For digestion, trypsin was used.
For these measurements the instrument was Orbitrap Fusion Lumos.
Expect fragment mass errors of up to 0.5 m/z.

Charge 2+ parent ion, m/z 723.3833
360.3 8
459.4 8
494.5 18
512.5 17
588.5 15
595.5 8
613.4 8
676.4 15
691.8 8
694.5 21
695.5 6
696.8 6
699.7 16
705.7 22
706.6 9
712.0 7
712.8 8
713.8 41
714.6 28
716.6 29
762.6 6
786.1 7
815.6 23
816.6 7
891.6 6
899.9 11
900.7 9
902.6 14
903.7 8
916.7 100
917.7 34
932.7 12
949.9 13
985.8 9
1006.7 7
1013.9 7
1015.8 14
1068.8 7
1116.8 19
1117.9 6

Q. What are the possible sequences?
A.
1) ESITVTVQEVNAR | firm, 99%

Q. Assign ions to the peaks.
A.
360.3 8 y3
459.4 8 y4
494.5 18 none
512.5 17 b5-H2O
588.5 15 y5
595.5 8 none
613.4 8 b6-H2O
676.4 15 none
691.8 8 none
694.5 21 none
695.5 6 none
696.8 6 none
699.7 16 none
705.7 22 none
706.6 9 none
712.0 7 none
712.8 8 none
713.8 41 none
714.6 28 none
716.6 29 y6
762.6 6 none
786.1 7 none
815.6 23 y7
816.6 7 y7 iso1
891.6 6 none
899.9 11 none
900.7 9 none
902.6 14 none
903.7 8 none
916.7 100 y8
917.7 34 y8 iso1
932.7 12 none
949.9 13 none
985.8 9 none
1006.7 7 none
1013.9 7 none
1015.8 14 y9
1068.8 7 b10-H2O
1116.8 19 y10
1117.9 6 y10 iso1

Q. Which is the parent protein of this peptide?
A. Glucose-6-phosphate isomerase (SELMODRAFT_108783, D8S5I4), residues 419 to 431 (not unique: other genes encoding it, 1).

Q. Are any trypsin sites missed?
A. No missed cleavages.